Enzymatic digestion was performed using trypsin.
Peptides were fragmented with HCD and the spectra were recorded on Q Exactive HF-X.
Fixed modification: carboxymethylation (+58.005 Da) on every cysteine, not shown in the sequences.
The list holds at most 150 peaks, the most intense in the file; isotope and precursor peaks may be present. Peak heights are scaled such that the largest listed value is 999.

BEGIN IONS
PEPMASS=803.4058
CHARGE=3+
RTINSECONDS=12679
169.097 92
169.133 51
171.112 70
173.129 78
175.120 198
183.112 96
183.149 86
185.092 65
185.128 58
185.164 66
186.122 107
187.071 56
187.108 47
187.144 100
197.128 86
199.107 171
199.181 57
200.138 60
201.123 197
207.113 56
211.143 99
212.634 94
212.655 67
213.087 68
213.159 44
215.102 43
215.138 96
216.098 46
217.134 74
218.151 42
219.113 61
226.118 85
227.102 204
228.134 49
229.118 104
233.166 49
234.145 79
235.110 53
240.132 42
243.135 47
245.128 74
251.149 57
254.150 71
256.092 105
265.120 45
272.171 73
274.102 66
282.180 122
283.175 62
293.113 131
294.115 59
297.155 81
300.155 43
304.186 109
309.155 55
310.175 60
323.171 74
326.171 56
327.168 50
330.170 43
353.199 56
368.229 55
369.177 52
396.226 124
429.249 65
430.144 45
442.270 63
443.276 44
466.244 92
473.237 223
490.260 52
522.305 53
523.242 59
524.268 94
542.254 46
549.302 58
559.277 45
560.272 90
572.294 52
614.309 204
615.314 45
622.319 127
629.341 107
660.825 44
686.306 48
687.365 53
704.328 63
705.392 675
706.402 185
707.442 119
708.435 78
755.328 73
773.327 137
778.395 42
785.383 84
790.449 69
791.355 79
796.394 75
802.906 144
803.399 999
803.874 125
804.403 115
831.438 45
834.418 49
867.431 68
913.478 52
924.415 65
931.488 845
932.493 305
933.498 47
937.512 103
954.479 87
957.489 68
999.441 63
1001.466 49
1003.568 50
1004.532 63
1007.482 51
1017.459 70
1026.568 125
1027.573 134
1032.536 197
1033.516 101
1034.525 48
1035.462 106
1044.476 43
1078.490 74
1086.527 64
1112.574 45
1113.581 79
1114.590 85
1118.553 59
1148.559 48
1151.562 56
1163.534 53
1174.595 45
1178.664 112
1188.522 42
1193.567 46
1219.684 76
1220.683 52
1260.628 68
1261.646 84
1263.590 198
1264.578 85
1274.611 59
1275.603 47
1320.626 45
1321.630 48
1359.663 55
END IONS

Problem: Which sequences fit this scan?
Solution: ISAGSGSGSSPFLDLTPEPGAAVYK [0.99]

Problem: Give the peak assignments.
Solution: 310.18 [y2], 705.39 [y7], 353.20 [y7²⁺], 834.42 [y8], 931.49 [y9], 466.24 [y9²⁺], 1032.54 [y10], 1260.63 [y12], 687.37 [y13²⁺], 201.12 [b2], 473.24 [b6], 560.27 [b7], 704.33 [b9], 791.36 [b10], 1035.46 [b12], 1148.56 [b13], 1263.59 [b14], 913.48 [y9-H2O], 622.32 [y12-NH3²⁺], 183.11 [b2-H2O], 254.15 [b3-H2O], 542.25 [b7-H2O], 686.31 [b9-H2O], 773.33 [b10-H2O], 1017.46 [b12-H2O], 173.13 [a2], 1007.48 [a12], 803.40 [precursor³⁺], 216.10 [internal SAG], 226.12 [internal PGA], 297.16 [internal PGAA], 396.23 [internal PGAAV], 932.49 [y9 iso1], 933.50 [y9 iso2]

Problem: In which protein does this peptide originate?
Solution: PH and SEC7 domain-containing protein 1 isoform 1 (PSD, U3FQF2, Callithrix jacchus), residues 735 to 759.

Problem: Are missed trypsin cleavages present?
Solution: No.

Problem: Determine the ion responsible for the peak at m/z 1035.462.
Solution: For m/z 1035.462, the assignment is b12: the first 12 residues (ISAGSGSGSSPF), charge 1+.